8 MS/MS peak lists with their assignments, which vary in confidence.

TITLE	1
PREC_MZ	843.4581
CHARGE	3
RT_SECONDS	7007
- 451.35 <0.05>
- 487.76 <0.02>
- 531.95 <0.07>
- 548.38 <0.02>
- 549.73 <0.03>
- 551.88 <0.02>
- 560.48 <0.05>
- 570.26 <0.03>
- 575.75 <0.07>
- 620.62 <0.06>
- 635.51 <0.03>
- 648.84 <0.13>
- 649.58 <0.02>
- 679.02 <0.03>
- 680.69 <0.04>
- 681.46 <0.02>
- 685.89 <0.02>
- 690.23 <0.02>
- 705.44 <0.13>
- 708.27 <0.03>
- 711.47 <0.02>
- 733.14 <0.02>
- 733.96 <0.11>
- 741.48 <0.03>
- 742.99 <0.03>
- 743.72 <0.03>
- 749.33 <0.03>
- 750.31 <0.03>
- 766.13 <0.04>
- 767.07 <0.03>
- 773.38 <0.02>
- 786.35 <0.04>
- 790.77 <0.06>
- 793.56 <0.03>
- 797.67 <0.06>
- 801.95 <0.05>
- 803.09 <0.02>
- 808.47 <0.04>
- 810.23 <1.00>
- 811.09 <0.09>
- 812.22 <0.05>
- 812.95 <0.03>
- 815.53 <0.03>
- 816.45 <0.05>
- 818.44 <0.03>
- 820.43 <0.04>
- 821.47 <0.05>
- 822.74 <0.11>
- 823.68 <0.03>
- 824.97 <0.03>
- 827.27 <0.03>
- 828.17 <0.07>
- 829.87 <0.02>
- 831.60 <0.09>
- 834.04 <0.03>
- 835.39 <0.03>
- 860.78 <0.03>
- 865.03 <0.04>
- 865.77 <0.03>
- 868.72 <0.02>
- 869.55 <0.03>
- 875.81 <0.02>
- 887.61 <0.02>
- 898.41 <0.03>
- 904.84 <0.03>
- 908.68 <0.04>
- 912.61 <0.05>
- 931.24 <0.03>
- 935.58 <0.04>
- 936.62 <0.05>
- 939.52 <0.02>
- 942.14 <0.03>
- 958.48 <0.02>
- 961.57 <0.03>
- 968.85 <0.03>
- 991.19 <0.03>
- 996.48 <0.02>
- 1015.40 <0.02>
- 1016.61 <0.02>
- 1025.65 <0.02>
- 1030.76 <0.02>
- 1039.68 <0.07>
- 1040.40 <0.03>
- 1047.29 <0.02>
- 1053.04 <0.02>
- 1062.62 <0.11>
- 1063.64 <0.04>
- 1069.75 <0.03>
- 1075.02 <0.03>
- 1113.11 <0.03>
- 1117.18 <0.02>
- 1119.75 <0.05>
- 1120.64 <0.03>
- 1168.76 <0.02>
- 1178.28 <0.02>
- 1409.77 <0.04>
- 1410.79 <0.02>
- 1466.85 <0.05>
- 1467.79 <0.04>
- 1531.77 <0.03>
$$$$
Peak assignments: {"y1+ +K(+304.21)": 451.35, "y5+": 908.68, "y7+ +PG": 1062.62, "y8+ +G": 1119.75, "b8+": 1168.76, "b10++ +AG": 648.84, "b11+ +L": 1409.77, "b11++": 705.44, "b12+ +G": 1466.85, "b12++": 733.96, "b5-H2O+ or y14-H2O++": 831.60, "y7+ iso1": 1063.64, "y8+ iso1": 1120.64, "b11+ iso1": 1410.79, "b12+ iso1": 1467.79}
Proposed sequence: (+304.21)-LMATQM(+15.99)TAAGLGPGVEQTK(+304.21) - 0.60; (+304.21)-LM(+15.99)ATQMTAAGLGPGVEQTK(+304.21) - 0.30
Protein: Symplekin (SYMPK, Q92797)

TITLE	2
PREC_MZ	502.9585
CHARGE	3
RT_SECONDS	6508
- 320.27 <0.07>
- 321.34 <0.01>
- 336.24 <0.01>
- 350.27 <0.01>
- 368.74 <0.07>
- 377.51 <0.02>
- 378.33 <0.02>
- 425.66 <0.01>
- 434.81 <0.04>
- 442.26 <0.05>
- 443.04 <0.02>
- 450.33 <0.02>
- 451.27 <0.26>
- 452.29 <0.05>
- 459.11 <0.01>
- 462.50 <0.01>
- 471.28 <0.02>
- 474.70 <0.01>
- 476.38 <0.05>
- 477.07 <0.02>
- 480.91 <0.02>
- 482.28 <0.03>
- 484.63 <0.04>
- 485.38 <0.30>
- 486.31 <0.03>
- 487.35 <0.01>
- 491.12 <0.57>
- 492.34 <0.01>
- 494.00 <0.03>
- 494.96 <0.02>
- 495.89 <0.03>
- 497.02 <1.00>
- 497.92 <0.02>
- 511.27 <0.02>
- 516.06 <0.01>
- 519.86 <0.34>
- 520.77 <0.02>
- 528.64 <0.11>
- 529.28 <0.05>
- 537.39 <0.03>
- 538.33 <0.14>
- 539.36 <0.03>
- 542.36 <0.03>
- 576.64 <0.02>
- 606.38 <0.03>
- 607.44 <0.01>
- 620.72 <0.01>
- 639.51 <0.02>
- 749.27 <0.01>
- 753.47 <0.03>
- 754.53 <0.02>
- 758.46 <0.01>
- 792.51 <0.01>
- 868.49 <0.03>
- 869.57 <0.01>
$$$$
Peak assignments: {"y1+ +K(+304.21)": 451.27, "y2+ +S": 538.33, "y3+ +T": 639.51, "y3++": 320.27, "b3+ +(+304.21)-TLS": 606.38, "b4+ +F": 753.47, "b5+ +D": 868.49, "b5++": 434.81, "b6++ +T": 485.38, "b7++ +S": 528.64, "y5-H2O++": 442.26, "b6-H2O++": 476.38, "b7-H2O++": 519.86, "precursor-H2O+++": 497.02, "y1+ iso1": 452.29, "y2+ iso1": 539.36, "b3+ iso1": 607.44, "b5+ iso1": 869.57}
Proposed sequence: (+304.21)-TLSFDTSK(+304.21) - 0.99
Elemental formula: C55[13C]14H113N11[15N]4O21
Error: -3.3 ppm
Protein: Rab11 family-interacting protein 2 (RAB11FIP2, Q7L804)
Residues the ladder does not order: T1-S3

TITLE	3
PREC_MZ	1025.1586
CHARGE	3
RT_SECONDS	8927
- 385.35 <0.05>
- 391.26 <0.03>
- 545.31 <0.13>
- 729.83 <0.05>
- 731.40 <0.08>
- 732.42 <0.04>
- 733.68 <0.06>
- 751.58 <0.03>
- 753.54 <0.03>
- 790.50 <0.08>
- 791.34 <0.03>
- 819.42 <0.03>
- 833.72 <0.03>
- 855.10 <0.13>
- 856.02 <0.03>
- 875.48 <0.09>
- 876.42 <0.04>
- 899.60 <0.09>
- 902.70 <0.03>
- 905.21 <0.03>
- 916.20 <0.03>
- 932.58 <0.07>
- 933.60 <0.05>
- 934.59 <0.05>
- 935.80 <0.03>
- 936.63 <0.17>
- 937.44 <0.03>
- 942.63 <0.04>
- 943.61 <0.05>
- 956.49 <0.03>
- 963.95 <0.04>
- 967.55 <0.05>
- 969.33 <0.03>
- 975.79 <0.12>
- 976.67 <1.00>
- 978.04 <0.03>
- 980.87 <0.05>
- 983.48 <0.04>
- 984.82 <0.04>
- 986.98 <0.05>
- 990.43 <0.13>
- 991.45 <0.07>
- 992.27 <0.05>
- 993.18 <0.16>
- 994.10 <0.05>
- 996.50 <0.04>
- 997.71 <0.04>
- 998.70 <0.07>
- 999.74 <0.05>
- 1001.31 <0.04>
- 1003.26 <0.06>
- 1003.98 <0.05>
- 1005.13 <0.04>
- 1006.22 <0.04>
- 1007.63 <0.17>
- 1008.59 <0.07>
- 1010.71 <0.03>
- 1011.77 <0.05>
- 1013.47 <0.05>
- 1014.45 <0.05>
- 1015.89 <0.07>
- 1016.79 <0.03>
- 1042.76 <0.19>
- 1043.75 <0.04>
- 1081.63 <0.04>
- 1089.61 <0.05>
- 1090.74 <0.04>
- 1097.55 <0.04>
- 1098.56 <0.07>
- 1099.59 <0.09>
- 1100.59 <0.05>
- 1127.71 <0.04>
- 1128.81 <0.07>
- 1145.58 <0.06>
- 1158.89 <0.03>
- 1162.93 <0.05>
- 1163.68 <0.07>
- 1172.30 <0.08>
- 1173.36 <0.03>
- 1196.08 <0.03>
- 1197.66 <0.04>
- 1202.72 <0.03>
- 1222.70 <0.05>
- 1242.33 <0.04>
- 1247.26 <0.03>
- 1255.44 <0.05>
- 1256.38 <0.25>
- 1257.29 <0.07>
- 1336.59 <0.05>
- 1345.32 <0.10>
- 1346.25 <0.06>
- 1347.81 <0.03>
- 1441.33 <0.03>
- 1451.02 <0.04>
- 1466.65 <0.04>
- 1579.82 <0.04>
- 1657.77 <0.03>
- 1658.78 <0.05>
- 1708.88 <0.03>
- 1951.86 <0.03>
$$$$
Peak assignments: {"y3+ +PIR": 385.35, "y4+ +C(+57.02)": 545.31, "y5+ +W": 731.40, "y7+ +GS": 875.48, "y8+ +D": 990.43, "y9+ +V": 1089.61, "y10+ +L": 1202.72, "b8+": 1222.70, "b10+ +DE": 1466.65, "b11+ +I": 1579.82, "b11++": 790.50, "b12+ +E": 1708.88, "b12++": 855.10, "b13++ +Y": 936.63, "b14++ +L": 993.18, "b15++ +V": 1042.76, "b20++": 1345.32, "b19-H2O++": 1256.38, "y5+ iso1": 732.42, "y7+ iso1": 876.42, "y8+ iso1": 991.45}
Proposed sequence: (+304.21)-ILSEC(+57.02)EDADEIEYLVDGSWC(+57.02)PIR - 0.90
Elemental formula: C127[13C]7H206N30[15N]2O46S2
Error: +5.2 ppm
Protein: E3 SUMO-protein ligase PIAS4 (PIAS4, Q8N2W9)
Residues the ladder does not order: I1-A8, D9-E10, G17-S18, P21-R23

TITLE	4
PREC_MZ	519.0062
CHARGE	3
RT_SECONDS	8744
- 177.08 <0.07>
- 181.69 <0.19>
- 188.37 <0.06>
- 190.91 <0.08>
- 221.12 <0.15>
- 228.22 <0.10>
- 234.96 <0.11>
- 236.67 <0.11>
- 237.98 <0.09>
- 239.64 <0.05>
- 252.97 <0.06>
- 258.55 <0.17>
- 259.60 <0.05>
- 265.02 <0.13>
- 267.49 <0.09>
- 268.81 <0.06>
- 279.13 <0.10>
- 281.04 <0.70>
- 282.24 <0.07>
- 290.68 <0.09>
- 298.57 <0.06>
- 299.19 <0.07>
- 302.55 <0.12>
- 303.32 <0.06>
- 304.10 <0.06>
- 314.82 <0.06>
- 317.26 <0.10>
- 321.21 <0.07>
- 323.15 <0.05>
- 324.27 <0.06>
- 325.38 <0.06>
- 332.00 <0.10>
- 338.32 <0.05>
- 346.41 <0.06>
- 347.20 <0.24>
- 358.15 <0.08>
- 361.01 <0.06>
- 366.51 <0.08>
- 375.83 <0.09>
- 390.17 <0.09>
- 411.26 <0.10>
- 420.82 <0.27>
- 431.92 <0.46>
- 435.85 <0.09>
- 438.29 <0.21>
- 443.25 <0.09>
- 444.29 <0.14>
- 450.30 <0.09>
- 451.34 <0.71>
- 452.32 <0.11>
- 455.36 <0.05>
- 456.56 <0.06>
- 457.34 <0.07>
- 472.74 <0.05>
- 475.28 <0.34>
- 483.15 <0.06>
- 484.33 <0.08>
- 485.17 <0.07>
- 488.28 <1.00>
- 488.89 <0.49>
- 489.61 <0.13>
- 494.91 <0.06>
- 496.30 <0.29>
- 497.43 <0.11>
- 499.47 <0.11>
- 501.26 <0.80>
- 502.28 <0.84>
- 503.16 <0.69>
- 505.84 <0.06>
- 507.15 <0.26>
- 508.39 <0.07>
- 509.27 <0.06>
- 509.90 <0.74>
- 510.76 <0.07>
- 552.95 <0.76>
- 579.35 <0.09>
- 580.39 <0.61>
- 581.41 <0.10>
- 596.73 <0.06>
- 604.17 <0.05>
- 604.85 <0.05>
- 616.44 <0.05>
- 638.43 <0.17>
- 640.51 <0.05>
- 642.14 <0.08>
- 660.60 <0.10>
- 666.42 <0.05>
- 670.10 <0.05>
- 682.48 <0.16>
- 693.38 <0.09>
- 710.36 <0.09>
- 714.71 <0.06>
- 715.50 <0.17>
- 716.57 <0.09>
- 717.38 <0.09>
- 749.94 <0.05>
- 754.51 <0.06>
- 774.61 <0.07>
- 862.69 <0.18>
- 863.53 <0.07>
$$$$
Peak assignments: {"y1+ +K(+304.21)": 451.34, "y2+ +E": 580.39, "y2++": 290.68, "y3+ +L": 693.38, "y3++": 347.20, "y4++ +F": 420.82, "b4+": 715.50, "b5+ +F": 862.69, "b5++": 431.92, "b6++ +L": 488.28, "b7++ +E": 552.95, "y1+ iso1": 452.32, "y2+ iso1": 581.41, "b4+ iso1": 716.57, "b5+ iso1": 863.53}
Proposed sequence: (+304.21)-ALLIFLEK(+304.21) - 0.90
Elemental formula: C63[13C]14H129N11[15N]4O17
Error: -4.8 ppm
Protein: Chaperone Ric-8A (RIC8A, Q9NPQ8)
Residues the ladder does not order: A1-I4

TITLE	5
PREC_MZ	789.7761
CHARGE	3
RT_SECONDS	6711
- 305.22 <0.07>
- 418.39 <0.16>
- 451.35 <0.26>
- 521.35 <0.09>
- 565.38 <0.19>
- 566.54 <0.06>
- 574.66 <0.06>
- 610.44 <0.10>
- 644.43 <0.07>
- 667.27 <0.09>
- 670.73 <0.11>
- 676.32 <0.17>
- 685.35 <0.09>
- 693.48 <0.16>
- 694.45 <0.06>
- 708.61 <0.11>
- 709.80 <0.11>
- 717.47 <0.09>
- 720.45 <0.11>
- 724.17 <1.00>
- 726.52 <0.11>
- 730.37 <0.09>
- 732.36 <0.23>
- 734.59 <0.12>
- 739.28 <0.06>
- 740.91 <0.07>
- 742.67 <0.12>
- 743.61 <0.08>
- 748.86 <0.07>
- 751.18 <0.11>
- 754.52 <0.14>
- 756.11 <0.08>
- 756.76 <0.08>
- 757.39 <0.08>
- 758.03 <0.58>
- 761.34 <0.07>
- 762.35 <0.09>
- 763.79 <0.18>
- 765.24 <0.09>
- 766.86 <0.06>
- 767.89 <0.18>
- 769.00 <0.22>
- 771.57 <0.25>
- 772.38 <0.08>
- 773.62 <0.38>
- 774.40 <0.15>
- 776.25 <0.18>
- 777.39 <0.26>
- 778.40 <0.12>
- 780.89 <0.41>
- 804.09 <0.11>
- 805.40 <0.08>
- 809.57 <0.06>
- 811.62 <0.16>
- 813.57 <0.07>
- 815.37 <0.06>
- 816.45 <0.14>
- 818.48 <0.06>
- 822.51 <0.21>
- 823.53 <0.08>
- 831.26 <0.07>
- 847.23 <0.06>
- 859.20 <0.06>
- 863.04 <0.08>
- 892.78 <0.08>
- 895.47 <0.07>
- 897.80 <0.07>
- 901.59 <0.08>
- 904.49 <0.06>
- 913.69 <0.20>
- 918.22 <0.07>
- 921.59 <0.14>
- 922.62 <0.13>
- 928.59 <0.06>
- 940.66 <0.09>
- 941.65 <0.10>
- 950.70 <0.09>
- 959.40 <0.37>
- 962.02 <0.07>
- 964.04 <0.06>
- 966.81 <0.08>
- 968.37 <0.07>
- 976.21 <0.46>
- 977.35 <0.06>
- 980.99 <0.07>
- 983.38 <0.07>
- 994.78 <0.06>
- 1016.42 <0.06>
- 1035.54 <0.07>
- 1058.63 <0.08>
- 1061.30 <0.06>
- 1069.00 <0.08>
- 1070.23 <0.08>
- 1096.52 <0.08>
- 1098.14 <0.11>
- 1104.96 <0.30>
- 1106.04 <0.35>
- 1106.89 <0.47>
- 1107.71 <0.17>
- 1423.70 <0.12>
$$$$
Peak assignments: {"y1+ +K(+304.21)": 451.35, "y2+ +N": 565.38, "y3+ +Q": 693.48, "y4+ +E": 822.51, "y5+ +V": 921.59, "y9++": 720.45, "y11++ +PV": 818.48, "b4+": 732.36, "b6+ +PV": 928.59, "b8++ +QY": 610.44, "b10++ +NI": 724.17, "b11++ +V": 773.62, "b14++ +EQN": 959.40, "y5-NH3+": 904.49, "y11-H2O++": 809.57, "b3-NH3+": 644.43, "y2+ iso1": 566.54, "y3+ iso1": 694.45, "y4+ iso1": 823.53}
Proposed sequence: (+304.21)-QEVAPVQYNIVEQNK(+304.21) - 0.99
Elemental formula: C93[13C]14H173N23[15N]4O32
Error: -1.1 ppm
Protein: Roundabout homolog 1 (ROBO1, Q9Y6N7)
Residues the ladder does not order: Q1-A4, P5-V6, Q7-Y8, N9-I10

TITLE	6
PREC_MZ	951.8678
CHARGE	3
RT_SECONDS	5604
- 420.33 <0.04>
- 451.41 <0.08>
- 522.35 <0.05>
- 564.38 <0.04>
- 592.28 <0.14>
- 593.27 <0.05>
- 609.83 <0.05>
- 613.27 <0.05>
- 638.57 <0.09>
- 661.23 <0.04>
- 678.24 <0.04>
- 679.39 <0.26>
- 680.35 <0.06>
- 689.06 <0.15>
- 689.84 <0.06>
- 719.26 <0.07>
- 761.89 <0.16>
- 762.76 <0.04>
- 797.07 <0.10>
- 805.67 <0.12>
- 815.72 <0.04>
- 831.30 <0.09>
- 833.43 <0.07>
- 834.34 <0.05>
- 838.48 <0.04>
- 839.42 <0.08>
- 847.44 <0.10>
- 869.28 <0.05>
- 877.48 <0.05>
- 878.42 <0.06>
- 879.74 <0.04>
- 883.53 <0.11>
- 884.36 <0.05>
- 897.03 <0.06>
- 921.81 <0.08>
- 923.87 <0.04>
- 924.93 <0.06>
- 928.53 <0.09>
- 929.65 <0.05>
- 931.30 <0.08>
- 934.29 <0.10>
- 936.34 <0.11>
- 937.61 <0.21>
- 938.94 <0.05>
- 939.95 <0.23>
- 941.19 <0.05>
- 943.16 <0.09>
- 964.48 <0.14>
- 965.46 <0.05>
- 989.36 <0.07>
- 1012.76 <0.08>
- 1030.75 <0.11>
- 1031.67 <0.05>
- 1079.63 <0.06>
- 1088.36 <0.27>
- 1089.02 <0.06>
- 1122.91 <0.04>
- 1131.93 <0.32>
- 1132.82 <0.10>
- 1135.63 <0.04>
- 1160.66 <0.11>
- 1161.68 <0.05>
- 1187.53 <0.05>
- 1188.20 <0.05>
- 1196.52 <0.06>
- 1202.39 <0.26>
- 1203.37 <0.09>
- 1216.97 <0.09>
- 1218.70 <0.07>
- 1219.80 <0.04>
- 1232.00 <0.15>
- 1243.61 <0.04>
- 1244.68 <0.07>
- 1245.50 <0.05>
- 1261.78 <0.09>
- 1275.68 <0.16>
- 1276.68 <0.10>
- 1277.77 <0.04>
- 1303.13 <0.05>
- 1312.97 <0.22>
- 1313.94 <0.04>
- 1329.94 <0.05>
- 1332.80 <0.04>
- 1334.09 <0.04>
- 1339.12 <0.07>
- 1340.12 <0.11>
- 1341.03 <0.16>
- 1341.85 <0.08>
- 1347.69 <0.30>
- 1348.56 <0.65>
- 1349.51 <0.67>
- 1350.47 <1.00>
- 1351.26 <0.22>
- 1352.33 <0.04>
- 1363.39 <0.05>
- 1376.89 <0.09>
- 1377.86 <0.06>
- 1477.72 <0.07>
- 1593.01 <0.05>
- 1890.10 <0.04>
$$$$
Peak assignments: {"y1+ +K(+304.21)": 451.41, "y2+ +K(+304.21)": 883.53, "y3+ +F": 1030.75, "y5+ +ST": 1218.70, "y5++": 609.83, "y6+ +G": 1275.68, "y6++": 638.57, "y7+ +T": 1376.89, "y7++": 689.06, "y9+ +SE": 1593.01, "y9++": 797.07, "y10++ +T": 847.44, "y11++ +V": 897.03, "y12+ +P": 1890.10, "y15++ +PTS": 1088.36, "y18++ +AES": 1232.00, "b3+ +(+304.21)-SAE": 592.28, "b4+ +S": 679.39, "b6+ +PT": 877.48, "b7+ +S": 964.48, "b9+ +PV": 1160.66, "b10+ +T": 1261.78, "b11+ +S": 1348.56, "b12+ +E": 1477.72, "b18++": 1202.39, "y3-H2O+": 1012.76, "b10-H2O+": 1243.61, "a3+": 564.38, "y16++ or y4+": 1131.93, "b3+ iso1": 593.27, "b4+ iso1": 680.35, "y2+ iso1": 884.36, "b7+ iso1": 965.46, "y3+ iso1": 1031.67, "b9+ iso1": 1161.68, "y5+ iso1": 1219.80, "y6+ iso1": 1276.68, "b11+ iso1": 1349.51, "y7+ iso1": 1377.86}
Proposed sequence: (+304.21)-SAESPTSPVTSETGSTFK(+304.21)K(+304.21) - 0.99
Elemental formula: C106[13C]21H208N24[15N]6O42
Error: +7.9 ppm
Protein: A-kinase anchor protein 12 (AKAP12, Q02952)
Residues the ladder does not order: A2-E3, P5-T6, S15-T16

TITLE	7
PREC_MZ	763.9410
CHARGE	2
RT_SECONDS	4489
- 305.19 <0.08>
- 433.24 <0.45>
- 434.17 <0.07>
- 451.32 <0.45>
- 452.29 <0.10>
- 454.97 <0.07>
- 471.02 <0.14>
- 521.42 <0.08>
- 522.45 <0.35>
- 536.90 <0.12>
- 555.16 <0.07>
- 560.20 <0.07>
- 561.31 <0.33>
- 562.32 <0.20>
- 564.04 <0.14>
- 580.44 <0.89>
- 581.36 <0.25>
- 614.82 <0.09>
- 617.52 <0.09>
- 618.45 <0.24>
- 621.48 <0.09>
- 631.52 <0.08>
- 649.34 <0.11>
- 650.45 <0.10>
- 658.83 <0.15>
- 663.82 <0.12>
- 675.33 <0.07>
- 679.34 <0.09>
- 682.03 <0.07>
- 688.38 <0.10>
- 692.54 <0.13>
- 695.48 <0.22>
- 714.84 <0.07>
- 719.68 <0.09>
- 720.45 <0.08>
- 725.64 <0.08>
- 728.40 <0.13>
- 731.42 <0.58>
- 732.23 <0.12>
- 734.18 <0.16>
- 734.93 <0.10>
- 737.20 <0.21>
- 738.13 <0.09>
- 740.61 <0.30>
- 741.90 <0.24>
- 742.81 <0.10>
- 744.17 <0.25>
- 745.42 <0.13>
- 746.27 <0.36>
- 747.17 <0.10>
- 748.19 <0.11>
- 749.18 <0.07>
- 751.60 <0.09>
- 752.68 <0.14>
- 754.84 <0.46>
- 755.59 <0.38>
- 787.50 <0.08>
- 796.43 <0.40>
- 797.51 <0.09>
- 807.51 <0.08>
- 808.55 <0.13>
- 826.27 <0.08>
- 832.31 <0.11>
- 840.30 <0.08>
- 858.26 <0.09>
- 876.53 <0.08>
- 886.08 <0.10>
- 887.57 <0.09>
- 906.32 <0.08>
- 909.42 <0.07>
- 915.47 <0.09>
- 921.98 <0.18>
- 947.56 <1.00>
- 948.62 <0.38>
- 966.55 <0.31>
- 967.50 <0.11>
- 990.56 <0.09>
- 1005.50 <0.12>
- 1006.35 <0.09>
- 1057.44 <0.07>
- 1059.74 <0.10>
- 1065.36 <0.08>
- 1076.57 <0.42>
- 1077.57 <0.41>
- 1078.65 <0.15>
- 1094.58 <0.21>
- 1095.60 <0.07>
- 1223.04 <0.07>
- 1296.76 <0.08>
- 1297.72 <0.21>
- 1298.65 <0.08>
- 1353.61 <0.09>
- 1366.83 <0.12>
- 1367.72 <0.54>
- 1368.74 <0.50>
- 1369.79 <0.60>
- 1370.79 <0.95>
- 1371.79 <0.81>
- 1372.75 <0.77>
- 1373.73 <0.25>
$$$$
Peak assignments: {"y1+ +K(+304.21)": 451.32, "y2+ +E": 580.44, "y3+ +D": 695.48, "y4+ +T": 796.43, "y5+ +I": 909.42, "y6+ +G": 966.55, "y7+ +Q": 1094.58, "b1+ +(+304.21)-Q": 433.24, "b2+ +Q": 561.31, "b3+ +G": 618.45, "b4+ +I": 731.42, "b6+ +TD": 947.56, "b7+ +E": 1076.57, "precursor-H2O++": 754.84, "b1+ iso1": 434.17, "y1+ iso1": 452.29, "y2+ iso1": 581.36, "b4+ iso1": 732.23, "y4+ iso1": 797.51, "b6+ iso1": 948.62, "y6+ iso1": 967.50, "y7+ iso1": 1095.60}
Proposed sequence: (+304.21)-QQGITDEK(+304.21) - 0.99
Elemental formula: C53[13C]14H113N13[15N]4O22
Error: +5.1 ppm
Protein: Sperm-associated antigen 1 (SPAG1, Q07617)
Residues the ladder does not order: none

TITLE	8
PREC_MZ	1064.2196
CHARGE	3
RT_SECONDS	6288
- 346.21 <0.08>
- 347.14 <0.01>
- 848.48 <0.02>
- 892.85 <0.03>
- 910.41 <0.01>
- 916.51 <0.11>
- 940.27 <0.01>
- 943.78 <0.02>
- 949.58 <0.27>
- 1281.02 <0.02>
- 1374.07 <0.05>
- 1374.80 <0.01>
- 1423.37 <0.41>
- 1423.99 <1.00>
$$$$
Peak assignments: {"y3+ +PTE": 346.21, "b22++": 1374.07, "b23++ +V": 1423.37}
Proposed sequence: (+304.21)-VAPAPAAADAEVEQTDAESK(+304.21)DAVPTE - 0.60

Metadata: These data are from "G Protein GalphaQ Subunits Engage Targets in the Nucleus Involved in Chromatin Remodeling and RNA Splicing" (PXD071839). Sampled organism(s): Homo sapiens. Proximity labeling screen to identify signaling partners of the G protein alpha subunit Galphaq in HEK293A cells using TurboID fused to wild-type or constitutively active (Q209L) Galphaq, with a plasma membrane-targeted TurboID-CaaX as a non-specific control, each in triplicate. Biotinylated proteins were captured by streptavidin and quantified by TMT10plex multiplexed LC-MS/MS. Sample conditions: strain: HEK293A; material: cells; extract: streptavidin pulldown of biotinylated proteins; multiplexed conditions: Galphaq(Q209L)-TurboID, Galphaq(wild type)-TurboID, TurboID-CaaX control. Peptides were produced with trypsin as the protease. How were the spectra acquired? On Orbitrap Fusion, using CID. Expect fragment mass errors of up to 0.5 m/z.